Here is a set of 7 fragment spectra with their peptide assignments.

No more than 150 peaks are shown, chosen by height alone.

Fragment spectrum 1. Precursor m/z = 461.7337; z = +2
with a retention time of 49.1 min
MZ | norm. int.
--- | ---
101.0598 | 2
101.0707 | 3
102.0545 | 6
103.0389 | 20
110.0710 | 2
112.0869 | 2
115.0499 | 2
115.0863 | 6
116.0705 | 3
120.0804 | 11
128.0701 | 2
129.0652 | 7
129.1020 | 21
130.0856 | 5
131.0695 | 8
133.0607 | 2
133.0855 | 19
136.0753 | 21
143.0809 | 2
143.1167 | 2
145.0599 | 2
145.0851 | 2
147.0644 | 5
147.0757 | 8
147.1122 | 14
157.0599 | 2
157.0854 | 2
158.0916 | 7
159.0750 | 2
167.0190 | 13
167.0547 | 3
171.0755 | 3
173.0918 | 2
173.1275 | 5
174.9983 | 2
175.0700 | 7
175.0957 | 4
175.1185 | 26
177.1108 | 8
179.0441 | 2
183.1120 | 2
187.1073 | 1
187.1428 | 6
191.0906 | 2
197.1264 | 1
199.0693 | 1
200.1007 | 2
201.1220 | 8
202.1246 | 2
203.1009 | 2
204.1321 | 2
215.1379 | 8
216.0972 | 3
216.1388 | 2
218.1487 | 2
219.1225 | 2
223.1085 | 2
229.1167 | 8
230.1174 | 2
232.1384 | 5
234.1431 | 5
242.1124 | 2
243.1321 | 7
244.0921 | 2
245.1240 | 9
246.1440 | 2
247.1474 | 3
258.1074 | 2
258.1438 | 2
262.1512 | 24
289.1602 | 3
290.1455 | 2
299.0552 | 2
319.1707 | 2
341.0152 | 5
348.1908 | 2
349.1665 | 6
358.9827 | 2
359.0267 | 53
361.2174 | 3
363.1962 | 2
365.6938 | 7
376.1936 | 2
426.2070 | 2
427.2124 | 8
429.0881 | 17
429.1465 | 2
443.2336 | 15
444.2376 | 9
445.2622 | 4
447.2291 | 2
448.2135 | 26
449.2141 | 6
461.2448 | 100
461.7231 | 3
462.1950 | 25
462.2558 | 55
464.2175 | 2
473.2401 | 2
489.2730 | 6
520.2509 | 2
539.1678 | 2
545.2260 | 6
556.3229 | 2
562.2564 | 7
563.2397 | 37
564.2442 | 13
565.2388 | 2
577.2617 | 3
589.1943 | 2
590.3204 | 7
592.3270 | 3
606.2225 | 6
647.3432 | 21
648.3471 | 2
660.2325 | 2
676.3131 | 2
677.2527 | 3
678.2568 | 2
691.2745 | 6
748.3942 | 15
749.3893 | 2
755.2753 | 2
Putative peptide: SSTGTQVSR
Posterior probability: 0.99
Backbone bonds with an ion: 7 of 8; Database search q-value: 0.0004; From protein: Glutamine amidotransferase type-2 domain-containing protein (VC_A0225, Q9KMU4); Location: 90-98; Order not fixed by the main ion series: none
Marked peaks: 101.0707 (imm. Q) | 112.0869 (imm. R-NH3) | 147.0757 (a2) | 157.0599 (b2-H2O) | 158.0916 (y1-NH3) | 175.0700 (b2) | 175.1185 (y1) | 245.1240 (y2-NH3) | 258.1074 (b3-H2O) | 262.1512 (y2) | 361.2174 (y3) | 365.6938 (y7-H2O++) | 489.2730 (y4) | 545.2260 (b6-NH3) | 562.2564 (b6) | 590.3204 (y5) | 647.3432 (y6) | 648.3471 (y6 M+1) | 748.3942 (y7)

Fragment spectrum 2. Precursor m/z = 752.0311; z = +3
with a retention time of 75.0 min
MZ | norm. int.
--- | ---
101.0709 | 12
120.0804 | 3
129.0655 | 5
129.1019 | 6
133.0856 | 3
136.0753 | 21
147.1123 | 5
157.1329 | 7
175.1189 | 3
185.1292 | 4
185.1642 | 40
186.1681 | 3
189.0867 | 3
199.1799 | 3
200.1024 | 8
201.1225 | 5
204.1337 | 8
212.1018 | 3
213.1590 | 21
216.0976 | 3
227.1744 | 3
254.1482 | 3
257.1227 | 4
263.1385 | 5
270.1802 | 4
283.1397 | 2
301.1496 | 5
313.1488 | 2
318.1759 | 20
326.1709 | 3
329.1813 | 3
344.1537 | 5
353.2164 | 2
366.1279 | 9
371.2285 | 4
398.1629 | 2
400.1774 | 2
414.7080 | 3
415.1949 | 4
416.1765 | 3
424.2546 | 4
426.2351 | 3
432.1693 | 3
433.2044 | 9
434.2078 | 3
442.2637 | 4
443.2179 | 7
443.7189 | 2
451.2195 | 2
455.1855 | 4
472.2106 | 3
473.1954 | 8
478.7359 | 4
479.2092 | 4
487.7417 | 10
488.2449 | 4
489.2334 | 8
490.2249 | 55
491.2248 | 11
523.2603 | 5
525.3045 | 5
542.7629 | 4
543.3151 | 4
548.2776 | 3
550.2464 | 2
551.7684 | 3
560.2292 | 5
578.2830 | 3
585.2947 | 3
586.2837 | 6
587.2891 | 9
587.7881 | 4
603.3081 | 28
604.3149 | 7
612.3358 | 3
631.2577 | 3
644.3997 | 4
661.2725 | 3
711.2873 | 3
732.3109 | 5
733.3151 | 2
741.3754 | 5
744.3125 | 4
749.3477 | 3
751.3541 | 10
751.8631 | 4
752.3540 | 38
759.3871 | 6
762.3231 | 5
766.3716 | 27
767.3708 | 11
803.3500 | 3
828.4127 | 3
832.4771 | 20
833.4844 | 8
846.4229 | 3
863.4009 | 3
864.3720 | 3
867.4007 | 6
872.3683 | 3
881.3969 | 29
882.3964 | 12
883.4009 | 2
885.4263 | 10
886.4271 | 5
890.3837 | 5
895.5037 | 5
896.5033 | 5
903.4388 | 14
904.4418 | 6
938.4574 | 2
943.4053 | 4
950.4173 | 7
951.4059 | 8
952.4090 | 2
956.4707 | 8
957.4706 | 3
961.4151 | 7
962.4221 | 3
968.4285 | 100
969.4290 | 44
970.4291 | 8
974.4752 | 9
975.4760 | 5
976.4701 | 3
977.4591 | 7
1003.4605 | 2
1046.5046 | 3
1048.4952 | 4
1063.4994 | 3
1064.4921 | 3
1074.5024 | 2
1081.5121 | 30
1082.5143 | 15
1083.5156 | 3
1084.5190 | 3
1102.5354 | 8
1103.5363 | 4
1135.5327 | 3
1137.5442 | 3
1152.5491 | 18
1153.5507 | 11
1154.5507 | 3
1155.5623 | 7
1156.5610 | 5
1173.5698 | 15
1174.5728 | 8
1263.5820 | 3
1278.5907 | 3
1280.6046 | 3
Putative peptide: VIGTATSESGAQAISDYLGDNGK
Posterior probability: 0.99
Backbone bonds with an ion: 20 of 22; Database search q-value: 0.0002; From protein: 3-oxoacyl-[acyl-carrier-protein] reductase FabG (fabG, Q9KQH7); Location: 32-54; Order not fixed by the main ion series: V1-I2, S7-E8
Marked peaks: 101.0709 (imm. Q) | 129.0655 (internal GA) | 129.1019 (y1-H2O) | 136.0753 (imm. Y) | 147.1123 (y1) | 157.1329 (internal AI-CO) | 185.1292 (internal AI) | 185.1642 (a2) | 186.1681 (a2 M+1) | 189.0867 (internal TS) | 200.1024 (internal AQ) | 201.1225 (internal IS) | 204.1337 (y2) | 213.1590 (b2) | 216.0976 (internal SGA) | 257.1227 (internal GAQ) | 270.1802 (b3) | 301.1496 (y3-NH3) | 318.1759 (y3) | 344.1537 (internal SGAQ) | 353.2164 (b4-H2O) | 366.1279 (internal SDY) | 371.2285 (b4) | 415.1949 (y4-H2O) | 416.1765 (y4-NH3) | 424.2546 (b5-H2O) | 433.2044 (y4) | 434.2078 (y4 M+1) | 442.2637 (b5) | 472.2106 (y5-H2O) | 473.1954 (y5-NH3) | 479.2092 (internal ISDY) | 490.2249 (y5) | 491.2248 (y5 M+1) | 525.3045 (b6-H2O) | 543.3151 (b6) | 585.2947 (y6-H2O) | 586.2837 (y6-NH3) | 603.3081 (y6) | 604.3149 (y6 M+1) | 612.3358 (b7-H2O) | 741.3754 (b8-H2O) | 749.3477 (y7-NH3) | 759.3871 (b8) | 766.3716 (y7) | 767.3708 (y7 M+1) | 828.4127 (b9-H2O) | 846.4229 (b9) | 864.3720 (y8-NH3) | 881.3969 (y8) | 882.3964 (y8 M+1) | 883.4009 (y8 M+2) | 885.4263 (b10-H2O) | 886.4271 (b10-H2O M+1) | 903.4388 (b10) | 904.4418 (b10 M+1) | 950.4173 (y9-H2O) | 951.4059 (y9-NH3) | 952.4090 (y9-NH3 M+1) | 956.4707 (b11-H2O) | 957.4706 (b11-H2O M+1) | 968.4285 (y9) | 969.4290 (y9 M+1) | 970.4291 (y9 M+2) | 974.4752 (b11) | 975.4760 (b11 M+1) | 1063.4994 (y10-H2O) | 1081.5121 (y10) | 1082.5143 (y10 M+1) | 1083.5156 (y10 M+2) | 1084.5190 (b12-H2O) | 1102.5354 (b12) | 1103.5363 (b12 M+1) | 1135.5327 (y11-NH3) | 1152.5491 (y11) | 1153.5507 (y11 M+1) | 1154.5507 (y11 M+2) | 1155.5623 (b13-H2O) | 1156.5610 (b13-H2O M+1) | 1173.5698 (b13) | 1174.5728 (b13 M+1) | 1263.5820 (y12-NH3) | 1280.6046 (y12)

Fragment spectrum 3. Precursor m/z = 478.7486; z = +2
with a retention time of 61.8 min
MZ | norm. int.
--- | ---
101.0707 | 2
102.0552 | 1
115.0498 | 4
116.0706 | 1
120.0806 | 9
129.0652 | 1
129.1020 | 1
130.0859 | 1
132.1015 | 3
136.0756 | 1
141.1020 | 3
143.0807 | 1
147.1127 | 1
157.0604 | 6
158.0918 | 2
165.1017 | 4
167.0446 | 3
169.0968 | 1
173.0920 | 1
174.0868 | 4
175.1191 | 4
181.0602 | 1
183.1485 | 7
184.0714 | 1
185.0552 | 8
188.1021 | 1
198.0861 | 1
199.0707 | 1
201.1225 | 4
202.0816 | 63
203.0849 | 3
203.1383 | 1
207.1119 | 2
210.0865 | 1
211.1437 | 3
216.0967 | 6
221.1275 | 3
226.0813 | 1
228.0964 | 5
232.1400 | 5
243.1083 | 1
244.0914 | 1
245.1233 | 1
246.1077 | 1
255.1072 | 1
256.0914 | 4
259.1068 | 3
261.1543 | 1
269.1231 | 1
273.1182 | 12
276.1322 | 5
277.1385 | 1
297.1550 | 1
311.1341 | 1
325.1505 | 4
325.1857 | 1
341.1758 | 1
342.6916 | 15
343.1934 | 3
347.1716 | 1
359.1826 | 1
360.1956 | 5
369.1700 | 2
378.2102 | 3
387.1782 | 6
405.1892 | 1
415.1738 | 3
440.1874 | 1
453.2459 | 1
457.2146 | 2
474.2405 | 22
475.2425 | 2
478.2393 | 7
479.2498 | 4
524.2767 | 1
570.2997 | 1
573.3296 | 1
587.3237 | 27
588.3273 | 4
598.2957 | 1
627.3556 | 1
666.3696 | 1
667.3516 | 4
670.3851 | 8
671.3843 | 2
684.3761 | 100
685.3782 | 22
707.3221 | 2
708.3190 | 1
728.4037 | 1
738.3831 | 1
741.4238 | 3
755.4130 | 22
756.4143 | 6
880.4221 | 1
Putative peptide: SNAPLNQGR
Posterior probability: 0.99
Backbone bonds with an ion: 7 of 8; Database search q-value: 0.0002; From protein: Ubiquinol-cytochrome c reductase iron-sulfur subunit (VC_0573, Q9KUE8); Location: 2-10; Order not fixed by the main ion series: S1-N2
Marked peaks: 101.0707 (imm. Q) | 141.1020 (internal AP-CO) | 158.0918 (y1-NH3) | 169.0968 (internal AP) | 174.0868 (a2) | 175.1191 (y1) | 183.1485 (internal PL-CO) | 184.0714 (b2-H2O) | 185.0552 (b2-NH3) | 202.0816 (b2) | 203.0849 (b2 M+1) | 211.1437 (internal PL) | 232.1400 (y2) | 243.1083 (internal NQ) | 245.1233 (a3) | 255.1072 (b3-H2O) | 256.0914 (b3-NH3) | 273.1182 (b3) | 325.1857 (internal PLN) | 342.6916 (y6++) | 343.1934 (y6++ M+1) | 360.1956 (y3) | 378.2102 (y7++) | 453.2459 (internal PLNQ) | 457.2146 (y4-NH3) | 474.2405 (y4) | 475.2425 (y4 M+1) | 570.2997 (y5-NH3) | 587.3237 (y5) | 588.3273 (y5 M+1) | 667.3516 (y6-NH3) | 684.3761 (y6) | 685.3782 (y6 M+1) | 738.3831 (y7-NH3) | 755.4130 (y7) | 756.4143 (y7 M+1)

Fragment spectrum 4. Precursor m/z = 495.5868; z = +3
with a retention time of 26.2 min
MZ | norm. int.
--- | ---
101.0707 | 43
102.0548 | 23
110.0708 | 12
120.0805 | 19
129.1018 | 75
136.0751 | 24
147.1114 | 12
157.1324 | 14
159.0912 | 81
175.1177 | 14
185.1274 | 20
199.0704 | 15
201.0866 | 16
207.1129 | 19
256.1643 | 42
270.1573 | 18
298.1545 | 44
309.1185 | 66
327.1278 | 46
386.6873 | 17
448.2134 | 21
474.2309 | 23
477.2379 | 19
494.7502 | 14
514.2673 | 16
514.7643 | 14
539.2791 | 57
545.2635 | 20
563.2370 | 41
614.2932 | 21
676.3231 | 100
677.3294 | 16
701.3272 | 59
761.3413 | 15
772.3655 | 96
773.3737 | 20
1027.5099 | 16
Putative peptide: ESQIAAIASHQSSR
Posterior probability: 0.90
Backbone bonds with an ion: 6 of 13; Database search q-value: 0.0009; From protein: Pyridoxine/pyridoxamine 5'-phosphate oxidase (pdxH, Q9KKM4); Location: 129-142; Order not fixed by the main ion series: E1-I4, A5-I7, Q11-S13
Marked peaks: 101.0707 (imm. Q) | 102.0548 (a1) | 110.0708 (imm. H) | 175.1177 (y1) | 199.0704 (b2-H2O) | 256.1643 (internal IAA) | 327.1278 (b3-H2O) | 386.6873 (y7++) | 477.2379 (y4) | 514.2673 (y10++) | 514.7643 (y10++ M+1) | 614.2932 (y5) | 701.3272 (y6) | 772.3655 (y7) | 773.3737 (y7 M+1) | 1027.5099 (y10)

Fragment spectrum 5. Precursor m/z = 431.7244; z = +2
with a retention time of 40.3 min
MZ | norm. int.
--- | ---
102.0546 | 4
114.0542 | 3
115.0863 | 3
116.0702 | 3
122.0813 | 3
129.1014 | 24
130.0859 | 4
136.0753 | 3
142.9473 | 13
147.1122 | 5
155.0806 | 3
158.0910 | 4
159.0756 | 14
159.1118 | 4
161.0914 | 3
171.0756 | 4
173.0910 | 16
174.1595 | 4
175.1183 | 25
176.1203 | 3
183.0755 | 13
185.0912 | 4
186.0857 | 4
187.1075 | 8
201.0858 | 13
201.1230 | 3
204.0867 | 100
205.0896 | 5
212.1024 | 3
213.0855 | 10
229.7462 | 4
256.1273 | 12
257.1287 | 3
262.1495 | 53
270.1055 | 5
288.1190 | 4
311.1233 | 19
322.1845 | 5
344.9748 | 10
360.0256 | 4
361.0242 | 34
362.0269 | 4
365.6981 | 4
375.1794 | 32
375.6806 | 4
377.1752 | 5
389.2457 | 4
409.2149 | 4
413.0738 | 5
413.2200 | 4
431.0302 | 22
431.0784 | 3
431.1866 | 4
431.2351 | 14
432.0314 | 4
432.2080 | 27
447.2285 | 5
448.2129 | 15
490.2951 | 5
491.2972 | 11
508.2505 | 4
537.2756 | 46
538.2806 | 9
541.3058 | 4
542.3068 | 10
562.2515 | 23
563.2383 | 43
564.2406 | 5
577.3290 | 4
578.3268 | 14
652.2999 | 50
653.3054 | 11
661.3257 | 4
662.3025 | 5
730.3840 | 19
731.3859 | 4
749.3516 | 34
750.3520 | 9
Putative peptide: IPDGAFSR
Posterior probability: 0.99
Backbone bonds with an ion: 6 of 7; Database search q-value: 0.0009; From protein: Ribosomal protein S6 modification protein-related protein (VC_2333, Q9KPN3); Location: 321-328; Order not fixed by the main ion series: G4-A5
Marked peaks: 158.0910 (y1-NH3) | 175.1183 (y1) | 176.1203 (y1 M+1) | 262.1495 (y2) | 270.1055 (internal PDG) | 375.1794 (y7++) | 375.6806 (y7++ M+1) | 409.2149 (y3) | 537.2756 (y5) | 538.2806 (y5 M+1) | 652.2999 (y6) | 653.3054 (y6 M+1) | 749.3516 (y7) | 750.3520 (y7 M+1)

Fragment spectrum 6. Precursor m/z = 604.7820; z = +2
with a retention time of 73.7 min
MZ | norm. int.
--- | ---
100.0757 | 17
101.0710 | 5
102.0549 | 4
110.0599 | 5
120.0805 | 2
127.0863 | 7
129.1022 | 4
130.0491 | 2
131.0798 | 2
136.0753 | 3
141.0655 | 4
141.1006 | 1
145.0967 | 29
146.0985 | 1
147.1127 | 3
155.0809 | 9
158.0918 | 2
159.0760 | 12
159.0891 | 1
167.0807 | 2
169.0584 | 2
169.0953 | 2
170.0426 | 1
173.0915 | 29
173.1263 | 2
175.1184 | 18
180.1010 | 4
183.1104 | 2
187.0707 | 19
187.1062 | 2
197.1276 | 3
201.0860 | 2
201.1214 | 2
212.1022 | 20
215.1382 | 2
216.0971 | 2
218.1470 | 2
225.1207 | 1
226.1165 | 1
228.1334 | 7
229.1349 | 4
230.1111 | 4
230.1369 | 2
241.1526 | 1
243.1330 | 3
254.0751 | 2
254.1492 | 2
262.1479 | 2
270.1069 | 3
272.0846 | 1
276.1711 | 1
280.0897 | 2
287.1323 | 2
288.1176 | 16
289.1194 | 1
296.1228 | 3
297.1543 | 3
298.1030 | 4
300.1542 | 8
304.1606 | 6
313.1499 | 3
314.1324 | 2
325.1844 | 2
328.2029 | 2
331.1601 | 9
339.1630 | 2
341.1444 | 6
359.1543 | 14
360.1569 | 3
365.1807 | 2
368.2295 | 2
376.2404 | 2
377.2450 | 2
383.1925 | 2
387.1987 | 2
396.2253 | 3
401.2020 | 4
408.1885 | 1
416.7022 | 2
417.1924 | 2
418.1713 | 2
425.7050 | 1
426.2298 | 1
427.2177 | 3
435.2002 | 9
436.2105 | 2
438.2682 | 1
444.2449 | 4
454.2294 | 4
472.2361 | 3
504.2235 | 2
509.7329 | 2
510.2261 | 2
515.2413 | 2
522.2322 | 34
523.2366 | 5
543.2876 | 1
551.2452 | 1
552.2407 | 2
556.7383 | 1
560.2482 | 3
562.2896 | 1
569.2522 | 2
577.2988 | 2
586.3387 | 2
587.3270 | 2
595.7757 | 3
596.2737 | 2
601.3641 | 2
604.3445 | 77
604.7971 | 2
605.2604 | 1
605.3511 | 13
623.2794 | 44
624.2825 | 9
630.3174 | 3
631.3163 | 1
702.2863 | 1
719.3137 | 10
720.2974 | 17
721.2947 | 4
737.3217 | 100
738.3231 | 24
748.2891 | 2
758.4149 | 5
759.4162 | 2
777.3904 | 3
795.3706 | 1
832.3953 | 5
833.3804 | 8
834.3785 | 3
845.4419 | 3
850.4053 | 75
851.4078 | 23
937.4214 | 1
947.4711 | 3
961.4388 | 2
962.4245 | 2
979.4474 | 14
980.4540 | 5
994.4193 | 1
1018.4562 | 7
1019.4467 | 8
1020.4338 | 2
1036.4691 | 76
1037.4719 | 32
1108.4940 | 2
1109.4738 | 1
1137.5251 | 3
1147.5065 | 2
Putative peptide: ATGELNTSMER
Posterior probability: 0.99
Backbone bonds with an ion: 10 of 10; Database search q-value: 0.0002; From protein: Flagellin A (flaA, P0C6C3); Location: 21-31; Order not fixed by the main ion series: none
Marked peaks: 102.0549 (imm. E) | 131.0798 (internal TG-CO) | 141.0655 (internal TG-H2O) | 145.0967 (a2) | 146.0985 (a2 M+1) | 155.0809 (b2-H2O) | 158.0918 (y1-NH3) | 159.0760 (internal TG) | 169.0584 (internal GE-H2O) | 173.0915 (b2) | 175.1184 (y1) | 187.0707 (internal GE) | 212.1022 (b3-H2O) | 215.1382 (internal EL-CO) | 216.0971 (internal NT) | 225.1207 (internal EL-H2O) | 228.1334 (internal LN) | 230.1111 (b3) | 243.1330 (internal EL) | 270.1069 (internal TGE-H2O) | 287.1323 (y2-NH3) | 288.1176 (internal TGE) | 289.1194 (internal TGE M+1) | 300.1542 (internal GEL) | 304.1606 (y2) | 331.1601 (a4) | 341.1444 (b4-H2O) | 359.1543 (b4) | 360.1569 (b4 M+1) | 401.2020 (internal TGEL) | 416.7022 (y7-H2O++) | 417.1924 (y3-H2O) | 418.1713 (y3-NH3) | 425.7050 (y7++) | 435.2002 (y3) | 444.2449 (a5) | 454.2294 (b5-H2O) | 472.2361 (b5) | 504.2235 (y4-H2O) | 509.7329 (y9-H2O++) | 510.2261 (y9-NH3++) | 522.2322 (y4) | 523.2366 (y4 M+1) | 569.2522 (b6-NH3) | 595.7757 (parent-H2O++) | 596.2737 (parent-H2O++ M+1) | 623.2794 (y5) | 624.2825 (y5 M+1) | 719.3137 (y6-H2O) | 720.2974 (y6-NH3) | 721.2947 (y6-NH3 M+1) | 737.3217 (y6) | 738.3231 (y6 M+1) | 832.3953 (y7-H2O) | 833.3804 (y7-NH3) | 834.3785 (y7-NH3 M+1) | 850.4053 (y7) | 851.4078 (y7 M+1) | 961.4388 (y8-H2O) | 962.4245 (y8-NH3) | 979.4474 (y8) | 980.4540 (y8 M+1) | 1018.4562 (y9-H2O) | 1019.4467 (y9-NH3) | 1036.4691 (y9) | 1037.4719 (y9 M+1) | 1137.5251 (y10)

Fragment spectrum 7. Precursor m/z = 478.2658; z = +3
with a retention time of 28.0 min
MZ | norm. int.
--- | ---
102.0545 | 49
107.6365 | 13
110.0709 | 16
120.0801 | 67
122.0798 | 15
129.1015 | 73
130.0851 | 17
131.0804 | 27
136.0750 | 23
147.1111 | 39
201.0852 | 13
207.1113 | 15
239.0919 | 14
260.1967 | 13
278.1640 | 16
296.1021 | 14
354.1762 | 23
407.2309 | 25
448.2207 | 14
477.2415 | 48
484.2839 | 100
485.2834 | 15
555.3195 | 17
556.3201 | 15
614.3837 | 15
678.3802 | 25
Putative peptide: KAGNIAAEGTIM[Oxidation]IK
Posterior probability: 0.90
Backbone bonds with an ion: 6 of 13; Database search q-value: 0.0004; From protein: Elongation factor Ts (tsf, Q9KPV3); Location: 51-64; Order not fixed by the main ion series: K1-I5, A7-E8, G9-I11
Marked peaks: 102.0545 (imm. E) | 120.0801 (b3-H2O++) | 129.1015 (y1-H2O) | 130.0851 (y1-NH3) | 147.1111 (y1) | 201.0852 (internal AE) | 260.1967 (y2) | 278.1640 (b6++) | 354.1762 (b4-NH3) | 407.2309 (y3) | 484.2839 (b5) | 485.2834 (b5 M+1) | 555.3195 (b6) | 614.3837 (y6-CH4SO) | 678.3802 (y6)

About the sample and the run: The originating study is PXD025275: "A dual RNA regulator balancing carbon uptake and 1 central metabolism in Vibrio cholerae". Sample: Vibrio cholerae O1 biovar El Tor str. N16961. Recorded for this sample: material: cell lysate immunoprecipitate; genotype: wild type with SPA-tagged vcdP over-expression plasmid; treatment: anti-FLAG pull-down; medium: LB; time: mid-log phase. Protease used: trypsin. Spectra from Q Exactive Plus, fragmentation method HCD.